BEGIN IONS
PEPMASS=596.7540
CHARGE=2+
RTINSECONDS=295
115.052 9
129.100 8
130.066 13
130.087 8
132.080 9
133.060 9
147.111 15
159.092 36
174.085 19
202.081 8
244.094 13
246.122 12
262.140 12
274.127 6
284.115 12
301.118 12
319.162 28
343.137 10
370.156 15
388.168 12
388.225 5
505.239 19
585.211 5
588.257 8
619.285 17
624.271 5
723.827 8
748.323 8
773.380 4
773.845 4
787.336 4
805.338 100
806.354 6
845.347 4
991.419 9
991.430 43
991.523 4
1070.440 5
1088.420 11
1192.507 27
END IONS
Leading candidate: NSWGENWGDK
Certainty: 99%
Lower-ranked matches: none close
Monoisotopic mass: 1191.4945 Da
Mass error: -0.9 ppm
Share of listed intensity explained: 69%
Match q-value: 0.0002
Residues whose order the peaks leave open: N1-S2
Assigned peaks:
y1-17: 130.087
y1: 147.111
W immonium: 159.092
a2: 174.085
b2: 202.081
int EN: 244.094
y2: 262.140
y3: 319.162
b3-18: 370.156
b3: 388.168
y4: 505.239
y5: 619.285
y6: 748.323
y7-18: 787.336
y7: 805.338
y8: 991.430
p: 1192.507

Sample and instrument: Protein cleavage by trypsin. Instrument | TripleTOF 5600.